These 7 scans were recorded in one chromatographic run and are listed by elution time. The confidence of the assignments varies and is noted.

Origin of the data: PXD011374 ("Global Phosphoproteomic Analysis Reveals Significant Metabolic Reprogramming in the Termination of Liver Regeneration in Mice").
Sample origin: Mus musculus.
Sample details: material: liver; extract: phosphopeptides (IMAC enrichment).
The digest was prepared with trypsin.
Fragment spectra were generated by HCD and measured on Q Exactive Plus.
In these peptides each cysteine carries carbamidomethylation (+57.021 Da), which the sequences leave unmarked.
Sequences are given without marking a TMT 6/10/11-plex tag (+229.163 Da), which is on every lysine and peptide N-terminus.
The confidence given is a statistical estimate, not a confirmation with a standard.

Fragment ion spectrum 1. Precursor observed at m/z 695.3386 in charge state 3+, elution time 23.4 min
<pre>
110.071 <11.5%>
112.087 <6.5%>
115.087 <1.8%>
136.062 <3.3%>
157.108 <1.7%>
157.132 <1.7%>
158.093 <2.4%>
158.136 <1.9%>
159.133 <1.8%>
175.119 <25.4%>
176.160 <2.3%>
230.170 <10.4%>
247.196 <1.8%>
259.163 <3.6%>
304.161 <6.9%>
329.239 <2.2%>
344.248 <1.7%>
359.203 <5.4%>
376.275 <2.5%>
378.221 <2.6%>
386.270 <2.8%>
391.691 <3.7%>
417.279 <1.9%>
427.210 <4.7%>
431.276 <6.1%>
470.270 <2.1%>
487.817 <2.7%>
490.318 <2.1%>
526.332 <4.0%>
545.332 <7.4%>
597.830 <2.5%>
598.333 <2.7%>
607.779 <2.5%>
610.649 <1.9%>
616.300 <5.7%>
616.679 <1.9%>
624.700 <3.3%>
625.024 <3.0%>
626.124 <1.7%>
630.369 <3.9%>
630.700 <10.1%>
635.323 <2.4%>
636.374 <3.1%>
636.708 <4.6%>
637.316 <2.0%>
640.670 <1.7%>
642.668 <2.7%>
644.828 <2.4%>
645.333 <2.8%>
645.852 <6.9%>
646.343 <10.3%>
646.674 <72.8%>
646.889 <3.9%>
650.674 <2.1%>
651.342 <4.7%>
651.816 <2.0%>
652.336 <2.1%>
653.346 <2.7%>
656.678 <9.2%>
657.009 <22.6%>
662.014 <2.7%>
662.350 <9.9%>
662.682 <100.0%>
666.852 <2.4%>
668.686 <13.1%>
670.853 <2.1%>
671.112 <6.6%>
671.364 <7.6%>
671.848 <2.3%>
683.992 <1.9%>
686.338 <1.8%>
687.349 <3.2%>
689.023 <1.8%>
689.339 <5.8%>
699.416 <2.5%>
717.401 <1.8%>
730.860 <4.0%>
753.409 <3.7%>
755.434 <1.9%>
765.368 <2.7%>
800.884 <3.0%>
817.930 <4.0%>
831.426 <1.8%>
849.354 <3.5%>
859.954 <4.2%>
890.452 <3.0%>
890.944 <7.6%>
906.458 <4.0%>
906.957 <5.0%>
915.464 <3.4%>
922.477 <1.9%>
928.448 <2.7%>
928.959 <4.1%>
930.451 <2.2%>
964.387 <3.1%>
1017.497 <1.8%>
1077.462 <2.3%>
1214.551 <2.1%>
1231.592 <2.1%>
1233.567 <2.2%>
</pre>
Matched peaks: y1 at 175.119, y4²⁺ at 259.163, y6 at 717.401, y6²⁺ at 359.203, y12 at 1231.592, y12²⁺ at 616.300, y13²⁺ at 651.816, y14²⁺ at 687.349, y15²⁺ at 730.860, b1 at 386.270, b5²⁺ at 391.691, b6²⁺ at 427.210, y1-H2O at 157.108, y1-NH3 at 158.093, y16-H3PO4²⁺ at 765.368, y17-H3PO4²⁺ at 800.884, b3-H3PO4 at 526.332, b6-H3PO4 at 755.434, b6-H3PO4²⁺ at 378.221, b8-H3PO4²⁺ at 470.270, b12-H3PO4²⁺ at 635.323, b17-H3PO4²⁺ at 906.458, precursor-H3PO4³⁺ at 662.682, precursor-H2O³⁺ at 689.339, immonium R-NH3 at 112.087, cleaved tag at 230.170, b17-H3PO4²⁺ isotope at 906.957
Proposed peptide: RAS[Phospho]SAAPSGSGEAESVRR, likely; RASS[Phospho]AAPSGSGEAESVRR, unlikely
The doubt is over which residue is modified.
Organism: Mus musculus

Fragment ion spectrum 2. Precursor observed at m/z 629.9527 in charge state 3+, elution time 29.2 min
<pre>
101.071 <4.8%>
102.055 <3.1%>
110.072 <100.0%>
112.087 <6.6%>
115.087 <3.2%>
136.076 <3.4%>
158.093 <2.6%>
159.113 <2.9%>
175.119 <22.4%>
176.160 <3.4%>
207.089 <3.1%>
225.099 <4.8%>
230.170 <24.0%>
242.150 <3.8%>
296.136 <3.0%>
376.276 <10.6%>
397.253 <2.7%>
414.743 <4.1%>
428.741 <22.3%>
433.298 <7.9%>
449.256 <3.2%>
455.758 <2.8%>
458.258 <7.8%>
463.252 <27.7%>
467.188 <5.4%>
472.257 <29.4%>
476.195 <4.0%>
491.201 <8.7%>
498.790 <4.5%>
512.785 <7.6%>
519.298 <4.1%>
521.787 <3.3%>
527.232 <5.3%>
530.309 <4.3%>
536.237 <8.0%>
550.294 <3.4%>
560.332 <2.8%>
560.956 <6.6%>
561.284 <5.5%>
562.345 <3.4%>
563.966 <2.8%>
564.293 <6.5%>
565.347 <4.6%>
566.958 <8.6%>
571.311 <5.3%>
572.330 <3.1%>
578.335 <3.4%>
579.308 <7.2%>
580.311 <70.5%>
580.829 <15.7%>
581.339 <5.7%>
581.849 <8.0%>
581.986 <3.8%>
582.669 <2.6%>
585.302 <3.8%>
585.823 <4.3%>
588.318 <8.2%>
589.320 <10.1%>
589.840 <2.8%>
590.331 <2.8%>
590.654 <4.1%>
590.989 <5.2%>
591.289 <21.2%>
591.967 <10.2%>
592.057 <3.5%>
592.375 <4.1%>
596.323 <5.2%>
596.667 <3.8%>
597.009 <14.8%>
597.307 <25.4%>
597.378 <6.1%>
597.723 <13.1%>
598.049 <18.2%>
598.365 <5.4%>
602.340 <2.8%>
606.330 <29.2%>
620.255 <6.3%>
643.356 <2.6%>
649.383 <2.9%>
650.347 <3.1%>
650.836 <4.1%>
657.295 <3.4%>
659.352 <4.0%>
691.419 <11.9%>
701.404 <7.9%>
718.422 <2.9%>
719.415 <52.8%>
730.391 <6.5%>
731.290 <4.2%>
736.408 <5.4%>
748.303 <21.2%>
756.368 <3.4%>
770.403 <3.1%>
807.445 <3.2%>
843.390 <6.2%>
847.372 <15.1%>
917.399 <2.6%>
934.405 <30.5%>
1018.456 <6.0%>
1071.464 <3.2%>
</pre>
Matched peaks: y1 at 175.119, b3 at 519.298, b4 at 606.330, b5 at 719.415, b6²⁺ at 428.741, b7²⁺ at 472.257, b8²⁺ at 521.787, b9²⁺ at 585.823, b10²⁺ at 650.347, y1-NH3 at 158.093, y4-H3PO4 at 491.201, y6-H3PO4 at 748.303, y7-H3PO4 at 847.372, y8-H3PO4 at 934.405, y9-H3PO4 at 1071.464, y9-H3PO4²⁺ at 536.237, b4-H2O at 588.318, b5-H2O at 701.404, b7-H2O²⁺ at 463.252, b8-H2O²⁺ at 512.785, a4 at 578.335, a5 at 691.419, internal-HS-H2O at 207.089, internal-HS at 225.099, immonium Q at 101.071, immonium E at 102.055, immonium H at 110.072, immonium R-NH3 at 112.087, cleaved tag at 230.170
Proposed peptide: TSTSLHSVQESCS[Phospho]R, possible; TSTSLHSVQES[Phospho]CSR, possible
The doubt is over which residue is modified.
Organism: Mus musculus

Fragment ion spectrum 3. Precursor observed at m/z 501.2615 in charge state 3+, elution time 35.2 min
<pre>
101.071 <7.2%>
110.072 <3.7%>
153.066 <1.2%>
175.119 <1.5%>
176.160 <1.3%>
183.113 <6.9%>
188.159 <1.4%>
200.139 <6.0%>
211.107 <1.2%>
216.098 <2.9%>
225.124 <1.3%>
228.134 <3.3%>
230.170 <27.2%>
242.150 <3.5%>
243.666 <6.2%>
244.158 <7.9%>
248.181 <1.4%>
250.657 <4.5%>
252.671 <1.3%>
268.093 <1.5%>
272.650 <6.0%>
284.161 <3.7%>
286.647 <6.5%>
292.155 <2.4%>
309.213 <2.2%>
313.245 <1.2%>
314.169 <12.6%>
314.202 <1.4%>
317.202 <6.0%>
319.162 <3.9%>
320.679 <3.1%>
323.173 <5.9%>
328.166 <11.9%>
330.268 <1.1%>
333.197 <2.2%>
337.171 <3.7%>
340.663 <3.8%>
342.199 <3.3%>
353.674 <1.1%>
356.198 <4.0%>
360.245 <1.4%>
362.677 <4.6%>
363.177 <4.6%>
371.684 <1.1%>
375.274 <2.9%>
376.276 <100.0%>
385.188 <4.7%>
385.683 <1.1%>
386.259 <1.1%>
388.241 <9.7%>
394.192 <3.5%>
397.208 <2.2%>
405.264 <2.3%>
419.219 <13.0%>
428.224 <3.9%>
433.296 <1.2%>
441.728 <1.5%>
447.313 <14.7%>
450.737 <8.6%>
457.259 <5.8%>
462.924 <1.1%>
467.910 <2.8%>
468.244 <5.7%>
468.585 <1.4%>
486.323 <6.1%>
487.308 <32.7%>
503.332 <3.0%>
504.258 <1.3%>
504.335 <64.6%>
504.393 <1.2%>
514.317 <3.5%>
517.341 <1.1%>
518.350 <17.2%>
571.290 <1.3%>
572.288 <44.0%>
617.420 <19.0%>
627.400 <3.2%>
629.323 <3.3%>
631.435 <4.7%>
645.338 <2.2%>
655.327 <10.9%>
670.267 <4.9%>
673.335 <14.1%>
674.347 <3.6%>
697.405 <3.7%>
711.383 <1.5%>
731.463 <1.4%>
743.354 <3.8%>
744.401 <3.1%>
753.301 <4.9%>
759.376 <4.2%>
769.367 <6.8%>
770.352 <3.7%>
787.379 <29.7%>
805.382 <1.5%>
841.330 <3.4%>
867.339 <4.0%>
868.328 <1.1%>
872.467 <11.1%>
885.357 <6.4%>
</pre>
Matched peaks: y1 at 376.276, y2 at 504.335, y2²⁺ at 252.671, y3 at 617.420, y3²⁺ at 309.213, y4 at 731.463, b1 at 317.202, b2 at 388.241, b4 at 670.267, b6 at 885.357, y2-H2O at 486.323, y2-NH3 at 487.308, y2-NH3²⁺ at 244.158, b3-H3PO4 at 457.259, b4-H3PO4 at 572.288, b5-H3PO4 at 673.335, b5-H2O at 753.301, b6-H3PO4 at 787.379, b6-H2O at 867.339, b6-NH3 at 868.328, a2 at 360.245, internal-NL-CO at 200.139, internal-TN at 216.098, internal-NL at 228.134, internal-LQ at 242.150, immonium Q at 101.071, cleaved tag at 230.170
Proposed peptide: SAS[Phospho]DTNLQK, confident
Monoisotopic mass: 1500.7591 Da; Explained intensity: 59%; Organism: Mus musculus

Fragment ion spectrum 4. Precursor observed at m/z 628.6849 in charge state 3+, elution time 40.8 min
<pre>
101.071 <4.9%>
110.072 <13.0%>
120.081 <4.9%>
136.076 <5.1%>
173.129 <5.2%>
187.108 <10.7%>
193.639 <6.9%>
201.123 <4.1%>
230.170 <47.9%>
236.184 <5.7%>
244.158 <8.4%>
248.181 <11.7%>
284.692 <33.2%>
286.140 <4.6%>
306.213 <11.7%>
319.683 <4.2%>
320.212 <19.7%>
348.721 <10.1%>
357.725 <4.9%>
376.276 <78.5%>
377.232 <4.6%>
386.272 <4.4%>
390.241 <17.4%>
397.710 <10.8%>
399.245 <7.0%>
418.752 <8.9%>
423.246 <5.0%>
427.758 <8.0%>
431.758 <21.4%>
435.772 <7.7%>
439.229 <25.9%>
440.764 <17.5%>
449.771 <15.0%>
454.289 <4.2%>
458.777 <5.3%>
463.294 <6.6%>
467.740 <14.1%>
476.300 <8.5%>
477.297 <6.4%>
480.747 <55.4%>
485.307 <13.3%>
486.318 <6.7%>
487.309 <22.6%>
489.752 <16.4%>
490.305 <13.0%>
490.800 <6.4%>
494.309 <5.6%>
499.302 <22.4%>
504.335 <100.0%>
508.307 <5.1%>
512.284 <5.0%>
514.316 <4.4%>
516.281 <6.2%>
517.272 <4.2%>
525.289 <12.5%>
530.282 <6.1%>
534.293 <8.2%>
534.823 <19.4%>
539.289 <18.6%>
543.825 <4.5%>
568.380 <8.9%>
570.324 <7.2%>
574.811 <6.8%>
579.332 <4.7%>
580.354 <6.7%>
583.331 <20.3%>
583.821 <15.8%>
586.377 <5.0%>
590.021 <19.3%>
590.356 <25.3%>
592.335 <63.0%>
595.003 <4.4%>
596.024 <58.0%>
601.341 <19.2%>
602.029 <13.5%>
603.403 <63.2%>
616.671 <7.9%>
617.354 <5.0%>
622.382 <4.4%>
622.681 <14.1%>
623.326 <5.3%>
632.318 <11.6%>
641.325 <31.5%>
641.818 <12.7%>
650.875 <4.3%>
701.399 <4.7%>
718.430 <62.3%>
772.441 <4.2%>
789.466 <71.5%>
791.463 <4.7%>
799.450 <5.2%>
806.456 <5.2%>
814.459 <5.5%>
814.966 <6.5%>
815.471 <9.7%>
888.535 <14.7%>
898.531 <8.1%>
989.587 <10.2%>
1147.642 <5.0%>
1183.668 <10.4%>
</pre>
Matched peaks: y1 at 376.276, y2 at 504.335, y3 at 603.403, y4 at 718.430, y5 at 789.466, y6 at 888.535, y7 at 989.587, b1 at 386.272, b1²⁺ at 193.639, b5²⁺ at 397.710, b10²⁺ at 641.325, y2-NH3 at 487.309, y2-NH3²⁺ at 244.158, y3-NH3 at 586.377, y4-NH3 at 701.399, y5-NH3 at 772.441, y10-NH3²⁺ at 601.341, b3-H3PO4 at 568.380, b3-H3PO4²⁺ at 284.692, b4-H3PO4²⁺ at 320.212, b5-H3PO4²⁺ at 348.721, b6-H3PO4²⁺ at 399.245, b6-H2O²⁺ at 439.229, b7-H3PO4 at 898.531, b7-H3PO4²⁺ at 449.771, b7-H2O²⁺ at 489.752, b8-H3PO4²⁺ at 499.302, b8-H2O²⁺ at 539.289, b9-H3PO4²⁺ at 534.823, b9-H2O²⁺ at 574.811, b10-H3PO4 at 1183.668, b10-H3PO4²⁺ at 592.335, b10-H2O²⁺ at 632.318, precursor-H3PO4³⁺ at 596.024, precursor-H2O³⁺ at 622.681, internal-TV-CO at 173.129, internal-TV at 201.123, internal-VAD at 286.140, immonium Q at 101.071, cleaved tag at 230.170
Proposed peptide: RLS[Phospho]AGTTVADVQK, confident
Monoisotopic mass: 1883.0283 Da; Explained intensity: 63%; Organism: Mus musculus

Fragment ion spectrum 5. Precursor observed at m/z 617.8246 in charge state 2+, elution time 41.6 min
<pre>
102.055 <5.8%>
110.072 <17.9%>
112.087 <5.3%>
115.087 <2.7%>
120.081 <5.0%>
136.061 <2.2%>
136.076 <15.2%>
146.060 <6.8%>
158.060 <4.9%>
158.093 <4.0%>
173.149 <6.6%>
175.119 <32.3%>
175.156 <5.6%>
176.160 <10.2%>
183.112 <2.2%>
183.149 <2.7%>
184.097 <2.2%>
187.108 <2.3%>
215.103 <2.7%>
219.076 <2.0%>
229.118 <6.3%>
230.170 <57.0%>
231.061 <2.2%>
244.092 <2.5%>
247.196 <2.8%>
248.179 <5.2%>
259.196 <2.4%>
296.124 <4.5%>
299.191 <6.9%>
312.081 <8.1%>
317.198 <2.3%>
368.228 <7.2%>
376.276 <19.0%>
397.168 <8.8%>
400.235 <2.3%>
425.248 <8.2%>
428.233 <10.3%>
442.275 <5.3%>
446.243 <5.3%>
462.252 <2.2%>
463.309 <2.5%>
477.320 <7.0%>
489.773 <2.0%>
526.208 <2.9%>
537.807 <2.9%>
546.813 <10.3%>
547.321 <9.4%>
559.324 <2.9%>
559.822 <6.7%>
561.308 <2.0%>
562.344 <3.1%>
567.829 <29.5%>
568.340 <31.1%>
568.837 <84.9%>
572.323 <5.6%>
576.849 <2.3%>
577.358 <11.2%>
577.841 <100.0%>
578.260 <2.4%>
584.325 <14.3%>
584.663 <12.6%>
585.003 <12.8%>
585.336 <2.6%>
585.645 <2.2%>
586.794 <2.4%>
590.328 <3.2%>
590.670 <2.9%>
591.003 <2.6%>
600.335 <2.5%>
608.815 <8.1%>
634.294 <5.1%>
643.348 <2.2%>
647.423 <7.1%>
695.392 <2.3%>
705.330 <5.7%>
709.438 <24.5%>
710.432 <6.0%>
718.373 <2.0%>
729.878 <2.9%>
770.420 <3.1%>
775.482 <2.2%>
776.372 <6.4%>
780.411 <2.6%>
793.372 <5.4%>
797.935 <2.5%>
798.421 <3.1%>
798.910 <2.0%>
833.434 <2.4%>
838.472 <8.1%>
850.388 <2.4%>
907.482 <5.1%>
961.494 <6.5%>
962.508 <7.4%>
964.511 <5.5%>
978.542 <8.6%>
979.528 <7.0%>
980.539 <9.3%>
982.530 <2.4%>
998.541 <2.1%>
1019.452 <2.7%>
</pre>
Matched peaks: y1 at 175.119, y4 at 442.275, y7 at 709.438, y8 at 838.472, b1 at 397.168, b2 at 526.208, b5 at 793.372, b6 at 850.388, y1-NH3 at 158.093, y3-NH3 at 368.228, y4-NH3 at 425.248, b2-H3PO4 at 428.233, b5-H3PO4 at 695.392, precursor-H3PO4²⁺ at 568.837, precursor-H2O²⁺ at 608.815, immonium E at 102.055, immonium R-NH3 at 112.087, cleaved tag at 230.170
Proposed peptide: S[Phospho]EPAVGPLR, confident
Monoisotopic mass: 1233.6321 Da; Explained intensity: 33%; Organism: Mus musculus

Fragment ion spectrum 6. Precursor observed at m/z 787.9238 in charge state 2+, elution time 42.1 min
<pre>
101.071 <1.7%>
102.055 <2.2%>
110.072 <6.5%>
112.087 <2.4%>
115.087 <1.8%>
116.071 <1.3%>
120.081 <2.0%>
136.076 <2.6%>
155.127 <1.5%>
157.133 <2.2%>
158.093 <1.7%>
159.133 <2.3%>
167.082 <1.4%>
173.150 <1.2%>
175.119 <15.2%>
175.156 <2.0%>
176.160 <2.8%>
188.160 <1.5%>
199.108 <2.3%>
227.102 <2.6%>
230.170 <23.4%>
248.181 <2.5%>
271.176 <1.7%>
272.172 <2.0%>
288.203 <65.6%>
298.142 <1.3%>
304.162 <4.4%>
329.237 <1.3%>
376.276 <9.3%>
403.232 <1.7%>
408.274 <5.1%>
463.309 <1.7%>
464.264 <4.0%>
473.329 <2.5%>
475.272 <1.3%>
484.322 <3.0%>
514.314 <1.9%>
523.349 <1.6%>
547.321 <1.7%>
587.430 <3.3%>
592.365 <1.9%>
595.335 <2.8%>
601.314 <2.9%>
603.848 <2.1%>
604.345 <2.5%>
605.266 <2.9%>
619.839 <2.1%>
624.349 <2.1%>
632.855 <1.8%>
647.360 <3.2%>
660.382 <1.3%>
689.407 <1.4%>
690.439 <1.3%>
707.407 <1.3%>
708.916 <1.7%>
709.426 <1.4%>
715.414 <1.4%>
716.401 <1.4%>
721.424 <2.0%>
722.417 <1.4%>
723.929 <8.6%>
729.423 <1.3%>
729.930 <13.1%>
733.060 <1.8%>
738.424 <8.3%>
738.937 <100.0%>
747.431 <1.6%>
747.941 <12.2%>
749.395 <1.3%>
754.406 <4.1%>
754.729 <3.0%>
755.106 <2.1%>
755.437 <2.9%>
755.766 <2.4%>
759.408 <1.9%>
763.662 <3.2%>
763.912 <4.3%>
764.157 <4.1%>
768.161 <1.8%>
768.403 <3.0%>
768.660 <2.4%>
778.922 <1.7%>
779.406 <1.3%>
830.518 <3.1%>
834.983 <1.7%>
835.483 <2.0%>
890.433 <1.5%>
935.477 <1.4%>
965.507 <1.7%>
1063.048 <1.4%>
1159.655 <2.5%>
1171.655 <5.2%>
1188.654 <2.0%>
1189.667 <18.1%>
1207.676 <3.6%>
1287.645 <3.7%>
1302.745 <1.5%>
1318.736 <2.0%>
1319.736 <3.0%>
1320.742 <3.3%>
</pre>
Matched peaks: y1 at 175.119, y2 at 288.203, y3 at 403.232, y5 at 647.360, b1 at 587.430, b7 at 1287.645, y1-NH3 at 158.093, y2-NH3 at 271.176, y8-H3PO4 at 890.433, b4-H3PO4 at 830.518, b7-H3PO4 at 1189.667, b7-H3PO4²⁺ at 595.335, b8-H3PO4 at 1302.745, precursor-H3PO4²⁺ at 738.937, precursor-H2O²⁺ at 778.922, precursor-NH3²⁺ at 779.406, immonium R-NH3 at 112.087, cleaved tag at 230.170
Proposed peptide: KS[Phospho]SSLMDIR, unlikely; KSSS[Phospho]LMDIR, unlikely; KSS[Phospho]SLMDIR, unlikely
The doubt is over which residue is modified.
Organism: Mus musculus

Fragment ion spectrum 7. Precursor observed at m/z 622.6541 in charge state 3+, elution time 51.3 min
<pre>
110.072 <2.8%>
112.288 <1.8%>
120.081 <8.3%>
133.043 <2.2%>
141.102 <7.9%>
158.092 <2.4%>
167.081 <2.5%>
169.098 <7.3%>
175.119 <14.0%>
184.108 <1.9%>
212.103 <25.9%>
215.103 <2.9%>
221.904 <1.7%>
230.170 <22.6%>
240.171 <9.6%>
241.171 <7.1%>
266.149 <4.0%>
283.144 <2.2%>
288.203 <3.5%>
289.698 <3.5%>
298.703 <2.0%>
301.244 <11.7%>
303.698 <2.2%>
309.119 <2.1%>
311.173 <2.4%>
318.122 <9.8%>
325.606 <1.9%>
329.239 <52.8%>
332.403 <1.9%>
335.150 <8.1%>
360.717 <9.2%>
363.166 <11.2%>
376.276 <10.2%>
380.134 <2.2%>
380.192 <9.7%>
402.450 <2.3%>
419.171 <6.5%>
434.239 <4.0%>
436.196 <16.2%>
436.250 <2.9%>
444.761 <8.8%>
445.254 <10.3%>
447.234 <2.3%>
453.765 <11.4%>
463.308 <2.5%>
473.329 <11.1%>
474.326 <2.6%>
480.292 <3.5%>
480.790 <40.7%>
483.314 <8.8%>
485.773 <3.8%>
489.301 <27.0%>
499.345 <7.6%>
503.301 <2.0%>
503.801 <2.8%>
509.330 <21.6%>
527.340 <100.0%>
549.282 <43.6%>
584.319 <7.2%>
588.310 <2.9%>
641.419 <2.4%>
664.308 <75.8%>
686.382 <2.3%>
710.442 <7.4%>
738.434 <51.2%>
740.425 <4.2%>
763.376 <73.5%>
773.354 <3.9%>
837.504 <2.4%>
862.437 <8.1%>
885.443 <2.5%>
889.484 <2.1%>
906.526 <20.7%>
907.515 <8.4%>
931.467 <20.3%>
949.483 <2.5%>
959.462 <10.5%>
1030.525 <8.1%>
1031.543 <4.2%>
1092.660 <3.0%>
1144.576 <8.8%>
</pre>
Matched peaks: y1 at 175.119, y2 at 335.150, y3 at 436.196, y4 at 549.282, y5 at 664.308, y6 at 763.376, y7 at 862.437, b1 at 329.239, b3 at 527.340, b5 at 738.434, b6 at 837.504, y1-NH3 at 158.092, y2-NH3 at 318.122, y3-NH3 at 419.171, y8-H3PO4 at 931.467, y9-H3PO4 at 1030.525, y10-H3PO4 at 1144.576, b3-H2O at 509.330, b7-H3PO4 at 906.526, a1 at 301.244, a3 at 499.345, a5 at 710.442, internal-PN-CO at 184.108, internal-PN at 212.103, internal-VD at 215.103, internal-PNV at 311.173, immonium C(cam) at 133.043, cleaved tag at 230.170
Proposed peptide: VPTPNVS[Phospho]VVDLTCR, confident
Monoisotopic mass: 1864.9321 Da; Explained intensity: 66%